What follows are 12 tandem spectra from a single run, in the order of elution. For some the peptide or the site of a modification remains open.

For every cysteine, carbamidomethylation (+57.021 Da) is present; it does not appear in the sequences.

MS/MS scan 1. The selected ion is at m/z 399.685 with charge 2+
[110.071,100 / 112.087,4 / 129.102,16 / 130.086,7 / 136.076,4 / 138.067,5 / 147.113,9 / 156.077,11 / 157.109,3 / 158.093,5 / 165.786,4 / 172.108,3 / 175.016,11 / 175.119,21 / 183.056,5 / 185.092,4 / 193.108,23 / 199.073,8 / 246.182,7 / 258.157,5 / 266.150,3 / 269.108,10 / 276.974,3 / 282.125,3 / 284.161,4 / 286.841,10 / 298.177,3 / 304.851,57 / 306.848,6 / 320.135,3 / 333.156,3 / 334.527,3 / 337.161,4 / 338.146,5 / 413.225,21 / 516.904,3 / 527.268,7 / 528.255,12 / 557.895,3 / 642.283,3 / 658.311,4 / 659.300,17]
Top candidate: no reliable match
Precursor neutral mass: 797.355 Da

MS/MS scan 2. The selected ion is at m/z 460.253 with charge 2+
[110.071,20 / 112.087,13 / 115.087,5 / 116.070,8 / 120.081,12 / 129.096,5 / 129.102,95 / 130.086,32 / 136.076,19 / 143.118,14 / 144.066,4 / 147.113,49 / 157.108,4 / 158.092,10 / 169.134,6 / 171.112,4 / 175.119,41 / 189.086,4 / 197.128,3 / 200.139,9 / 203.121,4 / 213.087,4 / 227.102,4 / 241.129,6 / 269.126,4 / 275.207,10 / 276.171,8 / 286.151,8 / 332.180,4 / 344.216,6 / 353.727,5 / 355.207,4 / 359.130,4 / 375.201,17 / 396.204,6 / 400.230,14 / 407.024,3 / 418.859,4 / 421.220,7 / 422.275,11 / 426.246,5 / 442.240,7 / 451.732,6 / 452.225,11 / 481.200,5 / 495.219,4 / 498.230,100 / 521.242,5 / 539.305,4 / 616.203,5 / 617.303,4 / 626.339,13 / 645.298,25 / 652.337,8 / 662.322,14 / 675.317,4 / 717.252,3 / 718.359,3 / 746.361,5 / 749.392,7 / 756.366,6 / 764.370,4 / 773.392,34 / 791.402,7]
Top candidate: REPDFKK (uncertain)
Precursor neutral mass: 918.491 Da
Assignments: 112.087: R-NH3 immonium, 120.081: F immonium, 129.102: y1-H2O, 130.086: y1-NH3, 147.113: y1, 213.087: int. PD, 227.102: int. EP, 269.126: b2-NH3, 275.207: y2, 276.171: int. FK, 286.151: b2, 355.207: a3, 422.275: y3, 481.200: b4-NH3, 498.230: b4, 617.303: a5, 645.298: b5, 756.366: b6-NH3, 773.392: b6

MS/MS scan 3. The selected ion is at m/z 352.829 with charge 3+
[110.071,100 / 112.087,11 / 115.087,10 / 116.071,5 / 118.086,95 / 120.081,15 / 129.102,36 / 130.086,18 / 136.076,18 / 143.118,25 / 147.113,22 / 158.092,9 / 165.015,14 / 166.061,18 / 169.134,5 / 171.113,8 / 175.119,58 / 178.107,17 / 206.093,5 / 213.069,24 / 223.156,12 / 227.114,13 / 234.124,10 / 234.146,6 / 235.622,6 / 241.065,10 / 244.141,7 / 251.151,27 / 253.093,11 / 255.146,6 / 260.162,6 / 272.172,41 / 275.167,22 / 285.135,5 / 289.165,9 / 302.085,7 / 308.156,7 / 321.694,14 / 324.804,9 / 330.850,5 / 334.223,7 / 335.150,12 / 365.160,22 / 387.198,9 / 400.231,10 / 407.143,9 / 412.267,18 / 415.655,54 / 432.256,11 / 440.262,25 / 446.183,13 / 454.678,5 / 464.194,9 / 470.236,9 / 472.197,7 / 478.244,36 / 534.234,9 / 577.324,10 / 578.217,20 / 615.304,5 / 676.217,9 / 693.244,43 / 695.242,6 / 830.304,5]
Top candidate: not identified
Precursor neutral mass: 1055.465 Da

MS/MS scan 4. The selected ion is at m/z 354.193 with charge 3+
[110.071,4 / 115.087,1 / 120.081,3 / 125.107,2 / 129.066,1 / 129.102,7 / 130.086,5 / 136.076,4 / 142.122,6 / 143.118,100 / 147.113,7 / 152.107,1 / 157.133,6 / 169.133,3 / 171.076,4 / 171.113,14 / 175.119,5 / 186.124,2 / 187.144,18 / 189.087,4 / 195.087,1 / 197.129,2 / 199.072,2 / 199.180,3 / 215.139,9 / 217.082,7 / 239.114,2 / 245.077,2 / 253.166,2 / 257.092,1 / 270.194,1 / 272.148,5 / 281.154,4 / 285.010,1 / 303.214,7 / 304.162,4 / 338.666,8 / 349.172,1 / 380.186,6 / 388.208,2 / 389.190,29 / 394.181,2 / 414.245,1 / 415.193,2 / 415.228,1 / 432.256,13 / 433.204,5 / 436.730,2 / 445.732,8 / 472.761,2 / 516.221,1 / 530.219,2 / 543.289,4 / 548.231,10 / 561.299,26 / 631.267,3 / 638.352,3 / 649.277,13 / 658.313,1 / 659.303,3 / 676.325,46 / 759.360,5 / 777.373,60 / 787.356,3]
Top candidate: GLITDEERK (secure)
Modified residues: none
Protein's organism: Dehalobacter restrictus
Precursor neutral mass: 1059.557 Da
Assignments: 129.102: y1-H2O, 130.086: y1-NH3, 143.118: a2, 147.113: y1, 171.113: b2, 187.144: int. IT-CO, 189.087: int. TD-CO, 197.129: int. IT-H2O, 199.072: int. TD-H2O, 215.139: int. IT, 217.082: int. TD, 245.077: int. DE, 272.148: y4-H2O++, 281.154: y4++, 303.214: y2, 338.666: y5++, 380.186: y6-H2O++, 389.190: y6++, 414.245: y3-H2O, 415.193: int. EER, 415.228: y3-NH3, 432.256: y3, 436.730: y7-H2O++, 445.732: y7++, 530.219: int. DEER, 543.289: y4-H2O, 561.299: y4, 658.313: y5-H2O, 659.303: y5-NH3, 676.325: y5, 759.360: y6-H2O, 777.373: y6

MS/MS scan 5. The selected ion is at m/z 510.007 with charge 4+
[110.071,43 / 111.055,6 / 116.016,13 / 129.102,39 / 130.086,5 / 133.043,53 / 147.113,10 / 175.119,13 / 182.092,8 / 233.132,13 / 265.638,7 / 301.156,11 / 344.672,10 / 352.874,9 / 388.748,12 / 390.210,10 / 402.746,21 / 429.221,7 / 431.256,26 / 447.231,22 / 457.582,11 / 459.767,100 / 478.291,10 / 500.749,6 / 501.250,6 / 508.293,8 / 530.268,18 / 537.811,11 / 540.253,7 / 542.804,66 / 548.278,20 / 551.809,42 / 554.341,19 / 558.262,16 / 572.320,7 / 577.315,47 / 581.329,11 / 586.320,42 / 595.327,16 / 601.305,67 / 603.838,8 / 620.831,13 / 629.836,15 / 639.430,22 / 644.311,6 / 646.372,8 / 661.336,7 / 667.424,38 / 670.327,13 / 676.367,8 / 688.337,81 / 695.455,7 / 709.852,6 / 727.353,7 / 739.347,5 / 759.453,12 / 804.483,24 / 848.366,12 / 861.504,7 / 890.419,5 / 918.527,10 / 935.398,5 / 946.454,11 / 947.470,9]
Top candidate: none found
Precursor neutral mass: 2035.999 Da

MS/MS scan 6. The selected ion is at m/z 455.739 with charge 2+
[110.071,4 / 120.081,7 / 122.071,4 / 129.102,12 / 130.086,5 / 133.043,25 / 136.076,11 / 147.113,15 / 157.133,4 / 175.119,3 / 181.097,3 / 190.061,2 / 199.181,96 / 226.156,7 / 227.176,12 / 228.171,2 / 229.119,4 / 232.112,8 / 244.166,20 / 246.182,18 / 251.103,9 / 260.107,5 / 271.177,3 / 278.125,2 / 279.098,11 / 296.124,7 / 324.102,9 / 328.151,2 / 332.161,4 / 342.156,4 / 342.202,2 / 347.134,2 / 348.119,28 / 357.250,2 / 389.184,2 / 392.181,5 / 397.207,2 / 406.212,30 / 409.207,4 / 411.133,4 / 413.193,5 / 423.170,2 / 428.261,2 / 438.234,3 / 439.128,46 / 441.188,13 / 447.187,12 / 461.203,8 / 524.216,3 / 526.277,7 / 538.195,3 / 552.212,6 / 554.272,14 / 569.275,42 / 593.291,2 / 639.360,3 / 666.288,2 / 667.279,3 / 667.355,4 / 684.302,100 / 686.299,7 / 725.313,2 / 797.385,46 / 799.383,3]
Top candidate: IIDYCVK (secure)
Modified residues: only the fixed ones
Protein's organism: Dehalobacter restrictus
Precursor neutral mass: 909.463 Da
Assignments: 129.102: y1-H2O, 130.086: y1-NH3, 133.043: C(cam) immonium, 136.076: Y immonium, 147.113: y1, 199.181: a2, 227.176: b2, 228.171: y2-H2O, 229.119: int. ID, 232.112: int. CV-CO, 246.182: y2, 251.103: int. DY-CO, 260.107: int. CV, 279.098: int. DY, 324.102: int. YC, 342.202: b3, 389.184: y3-NH3, 392.181: int. IDY, 406.212: y3, 423.170: int. YCV, 439.128: int. DYC, 538.195: int. DYCV, 552.212: int. IDYC, 569.275: y4, 666.288: y5-H2O, 667.279: y5-NH3, 684.302: y5, 797.385: y6

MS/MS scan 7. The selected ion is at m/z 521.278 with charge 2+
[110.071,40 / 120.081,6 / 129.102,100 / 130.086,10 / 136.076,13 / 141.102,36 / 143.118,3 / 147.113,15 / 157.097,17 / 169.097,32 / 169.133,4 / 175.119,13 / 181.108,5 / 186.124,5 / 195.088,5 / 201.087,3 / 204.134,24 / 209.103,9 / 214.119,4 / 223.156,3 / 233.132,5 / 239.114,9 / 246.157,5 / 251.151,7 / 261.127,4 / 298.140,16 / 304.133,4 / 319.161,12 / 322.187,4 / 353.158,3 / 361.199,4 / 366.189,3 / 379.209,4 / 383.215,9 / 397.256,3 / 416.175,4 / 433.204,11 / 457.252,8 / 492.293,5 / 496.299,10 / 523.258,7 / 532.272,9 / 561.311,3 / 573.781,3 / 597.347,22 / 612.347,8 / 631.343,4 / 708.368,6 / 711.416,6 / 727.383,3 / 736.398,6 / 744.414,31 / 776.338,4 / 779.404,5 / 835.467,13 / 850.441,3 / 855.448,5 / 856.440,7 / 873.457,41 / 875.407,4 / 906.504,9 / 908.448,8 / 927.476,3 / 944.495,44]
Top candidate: unknown
Precursor neutral mass: 1040.541 Da
A peptide near this m/z would explain some peaks: HLQISEAAVSQHIK, charge 3, m/z 520.95; its peaks: 147.113: y1, 251.151: b2, 379.209: b3, 397.256: y3, 492.293: b4, 612.347: y5, 708.368: b6, 711.416: y6, 779.404: b7, 850.441: b8

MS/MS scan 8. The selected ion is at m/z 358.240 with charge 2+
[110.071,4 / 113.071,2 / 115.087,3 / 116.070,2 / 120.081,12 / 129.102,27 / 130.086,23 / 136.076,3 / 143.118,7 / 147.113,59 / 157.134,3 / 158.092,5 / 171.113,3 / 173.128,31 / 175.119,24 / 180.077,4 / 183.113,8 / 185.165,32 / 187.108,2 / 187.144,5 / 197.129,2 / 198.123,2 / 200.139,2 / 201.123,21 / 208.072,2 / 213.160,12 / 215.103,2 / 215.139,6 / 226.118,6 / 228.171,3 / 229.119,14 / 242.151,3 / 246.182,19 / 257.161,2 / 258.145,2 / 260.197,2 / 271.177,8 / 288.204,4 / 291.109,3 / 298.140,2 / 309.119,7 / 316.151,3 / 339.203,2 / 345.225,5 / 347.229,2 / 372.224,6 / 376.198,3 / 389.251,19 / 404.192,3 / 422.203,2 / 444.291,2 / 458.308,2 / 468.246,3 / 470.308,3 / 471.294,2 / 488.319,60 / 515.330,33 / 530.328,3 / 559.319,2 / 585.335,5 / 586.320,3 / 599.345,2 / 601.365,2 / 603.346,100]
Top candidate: unidentified
Precursor neutral mass: 714.465 Da

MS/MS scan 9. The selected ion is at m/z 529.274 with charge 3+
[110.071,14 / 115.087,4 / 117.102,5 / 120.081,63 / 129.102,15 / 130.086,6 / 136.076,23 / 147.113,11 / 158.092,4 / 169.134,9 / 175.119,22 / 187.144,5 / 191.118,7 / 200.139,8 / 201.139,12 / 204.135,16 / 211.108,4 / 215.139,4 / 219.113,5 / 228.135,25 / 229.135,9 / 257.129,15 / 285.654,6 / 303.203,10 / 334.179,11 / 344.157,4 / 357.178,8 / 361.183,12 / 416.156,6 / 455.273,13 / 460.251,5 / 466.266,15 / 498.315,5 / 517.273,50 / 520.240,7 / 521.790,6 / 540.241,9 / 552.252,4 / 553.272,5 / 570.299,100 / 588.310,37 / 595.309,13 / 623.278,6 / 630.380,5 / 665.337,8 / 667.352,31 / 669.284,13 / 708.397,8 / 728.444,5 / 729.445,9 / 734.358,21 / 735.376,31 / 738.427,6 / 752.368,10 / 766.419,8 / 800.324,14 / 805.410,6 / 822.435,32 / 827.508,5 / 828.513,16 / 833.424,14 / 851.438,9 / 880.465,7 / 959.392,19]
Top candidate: unassigned
Precursor neutral mass: 1584.800 Da

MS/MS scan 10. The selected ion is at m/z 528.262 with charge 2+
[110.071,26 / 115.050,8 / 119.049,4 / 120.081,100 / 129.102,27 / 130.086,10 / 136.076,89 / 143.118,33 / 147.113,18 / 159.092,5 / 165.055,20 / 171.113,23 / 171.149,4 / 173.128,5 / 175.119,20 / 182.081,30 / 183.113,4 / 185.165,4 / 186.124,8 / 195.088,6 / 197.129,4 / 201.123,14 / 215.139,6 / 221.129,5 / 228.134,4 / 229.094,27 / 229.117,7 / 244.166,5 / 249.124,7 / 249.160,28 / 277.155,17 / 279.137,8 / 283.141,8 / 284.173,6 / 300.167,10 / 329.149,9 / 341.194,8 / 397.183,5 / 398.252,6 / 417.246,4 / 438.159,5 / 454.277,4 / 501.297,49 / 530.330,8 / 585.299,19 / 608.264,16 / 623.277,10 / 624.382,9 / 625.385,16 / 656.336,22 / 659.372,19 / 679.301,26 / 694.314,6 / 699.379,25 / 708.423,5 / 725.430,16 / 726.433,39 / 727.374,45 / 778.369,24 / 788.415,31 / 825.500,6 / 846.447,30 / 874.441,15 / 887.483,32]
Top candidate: not identified
Precursor neutral mass: 1054.509 Da

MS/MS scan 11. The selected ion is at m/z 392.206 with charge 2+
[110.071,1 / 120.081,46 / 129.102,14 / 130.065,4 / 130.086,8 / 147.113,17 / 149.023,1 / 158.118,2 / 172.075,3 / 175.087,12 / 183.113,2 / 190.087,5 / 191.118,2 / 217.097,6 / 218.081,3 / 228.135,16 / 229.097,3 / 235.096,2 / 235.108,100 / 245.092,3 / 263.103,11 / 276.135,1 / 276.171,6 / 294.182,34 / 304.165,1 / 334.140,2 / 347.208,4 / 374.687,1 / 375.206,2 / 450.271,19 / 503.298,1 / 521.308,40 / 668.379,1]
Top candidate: DFAGVFK (probable)
Modified residues: none
Protein's organism: Dehalobacter restrictus
Precursor neutral mass: 782.397 Da
Assignments: 120.081: F immonium, 129.102: y1-H2O, 130.086: y1-NH3, 147.113: y1, 228.135: int. AGV, 235.108: a2, 245.092: b2-H2O, 263.103: b2, 276.135: int. FAG, 276.171: y2-H2O, 294.182: y2, 304.165: int. GVF, 334.140: b3, 375.206: int. FAGV, 450.271: y4, 521.308: y5, 668.379: y6

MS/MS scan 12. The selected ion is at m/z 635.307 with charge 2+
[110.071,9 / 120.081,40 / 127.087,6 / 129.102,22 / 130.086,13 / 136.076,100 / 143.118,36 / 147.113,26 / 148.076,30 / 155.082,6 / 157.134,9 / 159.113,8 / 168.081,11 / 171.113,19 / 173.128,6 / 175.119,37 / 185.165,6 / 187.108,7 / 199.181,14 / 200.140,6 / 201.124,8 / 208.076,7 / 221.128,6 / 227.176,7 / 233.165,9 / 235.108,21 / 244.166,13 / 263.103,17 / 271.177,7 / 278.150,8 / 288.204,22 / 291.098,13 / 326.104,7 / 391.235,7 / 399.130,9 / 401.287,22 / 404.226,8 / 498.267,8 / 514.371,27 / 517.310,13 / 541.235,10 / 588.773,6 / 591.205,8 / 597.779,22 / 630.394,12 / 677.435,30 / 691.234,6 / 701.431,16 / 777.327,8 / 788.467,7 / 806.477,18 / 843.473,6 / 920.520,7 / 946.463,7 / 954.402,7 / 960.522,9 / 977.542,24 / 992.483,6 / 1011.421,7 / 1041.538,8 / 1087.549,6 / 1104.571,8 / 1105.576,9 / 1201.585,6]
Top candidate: no reliable match
Precursor neutral mass: 1268.599 Da

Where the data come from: organism=Dehalobacter restrictus. The protease here was trypsin. Mass spectrometer Orbitrap Exploris 480, fragmentation HCD.